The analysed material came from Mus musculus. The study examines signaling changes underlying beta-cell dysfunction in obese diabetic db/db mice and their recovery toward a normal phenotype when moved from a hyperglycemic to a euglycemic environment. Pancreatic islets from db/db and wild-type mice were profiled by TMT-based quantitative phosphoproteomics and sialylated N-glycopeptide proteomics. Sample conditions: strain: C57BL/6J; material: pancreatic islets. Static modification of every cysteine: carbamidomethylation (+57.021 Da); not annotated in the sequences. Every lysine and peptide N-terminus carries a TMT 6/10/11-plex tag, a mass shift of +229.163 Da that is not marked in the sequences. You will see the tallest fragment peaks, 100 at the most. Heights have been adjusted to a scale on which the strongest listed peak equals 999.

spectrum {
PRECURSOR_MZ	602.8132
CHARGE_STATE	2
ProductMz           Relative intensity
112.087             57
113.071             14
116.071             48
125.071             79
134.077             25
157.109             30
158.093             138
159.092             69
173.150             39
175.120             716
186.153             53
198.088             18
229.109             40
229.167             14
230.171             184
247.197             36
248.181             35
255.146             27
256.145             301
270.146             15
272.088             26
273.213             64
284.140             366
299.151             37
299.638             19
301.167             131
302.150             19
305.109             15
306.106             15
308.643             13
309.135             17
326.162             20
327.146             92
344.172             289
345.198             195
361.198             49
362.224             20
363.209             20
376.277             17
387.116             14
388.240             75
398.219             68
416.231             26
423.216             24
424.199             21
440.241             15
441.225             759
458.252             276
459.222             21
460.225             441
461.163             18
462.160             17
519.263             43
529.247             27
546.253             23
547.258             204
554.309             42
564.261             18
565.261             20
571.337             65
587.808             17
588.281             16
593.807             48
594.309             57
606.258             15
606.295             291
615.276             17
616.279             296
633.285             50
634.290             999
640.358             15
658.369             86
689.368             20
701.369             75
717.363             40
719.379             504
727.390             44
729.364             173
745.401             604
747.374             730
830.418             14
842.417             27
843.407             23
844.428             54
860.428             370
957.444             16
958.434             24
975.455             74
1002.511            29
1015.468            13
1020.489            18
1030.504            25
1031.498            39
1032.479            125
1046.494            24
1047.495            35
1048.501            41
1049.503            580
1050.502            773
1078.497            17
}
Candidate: DN(deam)SSLPWR
Est. probability: 0.99
Other candidates: nothing close
Mods: deamidation on N2
Theoretical neutral mass: 1203.6087 Da
Intensity explained: 72%
Backbone bonds with an ion: 7 of 7
Source protein: Glucagon-like peptide 1 receptor (Glp1r, O35659)
Neutral mass: 1203.612 Da
Stretches of unproven order: none
Peak annotations: 112.087 Imm-R-NH3 | 157.109 y1-H2O+ | 158.093 y1-NH3+ | 159.092 Imm-W | 175.120 y1+ | 230.171 whole tag | 256.145 int PW-CO | 284.140 int PW | 344.172 y2-NH3+ | 345.198 b1+ | 361.198 y2+ | 440.241 y3-H2O+ | 441.225 y3-NH3+ | 458.252 y3+ | 460.225 b2+ | 519.263 a3+ | 529.247 b3-H2O+ | 547.258 b3+ | 554.309 y4-NH3+ | 571.337 y4+ | 593.807 prec-H2O++ | 594.309 prec-H2O++ 13C | 606.295 a4+ | 616.279 b4-H2O+ | 634.290 b4+ | 640.358 y5-H2O+ | 658.369 y5+ | 719.379 a5+ | 727.390 y6-H2O+ | 729.364 b5-H2O+ | 745.401 y6+ | 747.374 b5+ | 842.417 y7-H2O+ | 843.407 y7-NH3+ | 844.428 b6+ | 860.428 y7+ | 1002.511 a7+ | 1030.504 b7+